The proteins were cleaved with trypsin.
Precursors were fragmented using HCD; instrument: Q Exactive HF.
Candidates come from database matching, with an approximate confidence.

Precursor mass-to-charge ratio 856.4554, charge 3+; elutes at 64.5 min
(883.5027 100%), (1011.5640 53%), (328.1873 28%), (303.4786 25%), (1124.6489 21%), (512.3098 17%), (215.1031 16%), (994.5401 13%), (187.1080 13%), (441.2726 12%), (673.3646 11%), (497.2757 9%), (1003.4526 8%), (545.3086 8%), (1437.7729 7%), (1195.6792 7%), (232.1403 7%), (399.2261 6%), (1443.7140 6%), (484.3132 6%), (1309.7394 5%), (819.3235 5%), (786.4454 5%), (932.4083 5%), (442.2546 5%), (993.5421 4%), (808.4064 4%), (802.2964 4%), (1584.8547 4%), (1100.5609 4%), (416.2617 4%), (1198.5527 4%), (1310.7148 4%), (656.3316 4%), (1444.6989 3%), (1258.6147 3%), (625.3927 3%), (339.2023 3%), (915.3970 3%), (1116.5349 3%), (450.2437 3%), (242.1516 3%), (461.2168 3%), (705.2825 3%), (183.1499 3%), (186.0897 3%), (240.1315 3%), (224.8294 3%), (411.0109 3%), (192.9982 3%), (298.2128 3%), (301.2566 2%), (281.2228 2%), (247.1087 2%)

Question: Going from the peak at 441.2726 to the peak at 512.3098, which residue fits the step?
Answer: Observed difference: 71.0372. Matching residue: alanine (A). Residue mass: 71.0371.

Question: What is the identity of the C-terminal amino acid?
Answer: Arginine (R)

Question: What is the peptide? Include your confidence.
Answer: {"DVLLAINDEFGANAIQPLQEALGR": "confident"}

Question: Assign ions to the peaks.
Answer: int AN = 186.0897; a2 = 187.1080; b2 = 215.1031; y2 = 232.1403; int IQ = 242.1516; int LLA = 298.2128; b3 = 328.1873; int IQP = 339.2023; y4 = 416.2617; b4 = 441.2726; y8^2+ = 442.2546; a5 = 484.3132; y9-H2O^2+ = 497.2757; b5 = 512.3098; y5 = 545.3086; b6 = 625.3927; y6-NH3 = 656.3316; y6 = 673.3646; y7 = 786.4454; y8 = 883.5027; y9-H2O = 993.5421; y9-NH3 = 994.5401; y9 = 1011.5640; y10 = 1124.6489; y11 = 1195.6792; y12 = 1309.7394; y14 = 1437.7729; b14 = 1443.7140; y15 = 1584.8547

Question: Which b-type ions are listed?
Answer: b2, b3, b4, b5, b6 and b14.

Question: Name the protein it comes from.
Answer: Importin-9 (Ipo9, Q9VGP4), residues 398 to 421.

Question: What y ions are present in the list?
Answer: y2, y4, y5, y6, y7, y8, y9, y10, y11, y12, y14 and y15.